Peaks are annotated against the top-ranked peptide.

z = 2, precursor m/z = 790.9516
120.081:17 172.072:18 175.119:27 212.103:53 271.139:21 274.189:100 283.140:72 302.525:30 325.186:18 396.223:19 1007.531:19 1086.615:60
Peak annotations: 175.119 -> y(1) | 274.189 -> y(2) | 1086.615 -> y(10) | 325.186 -> b(3) | 396.223 -> b(4) | 212.103 -> int PN | 283.140 -> int PNA
Plausible peptides:
#1 IPNAVSPLTVTVDVR | high, 90%
Molecular formula: C70H121N19O22; Theoretical neutral mass: 1579.8934 Da; Mass error: -3.0 ppm; Share of listed intensity explained: 77%

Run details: Origin (species): Microbacterium sp. LEw-1055. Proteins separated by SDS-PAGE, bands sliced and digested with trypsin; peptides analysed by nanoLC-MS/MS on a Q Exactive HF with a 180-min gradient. Experimental condition: strain: Viu22. The proteins were cleaved with trypsin. Spectra from Q Exactive HF.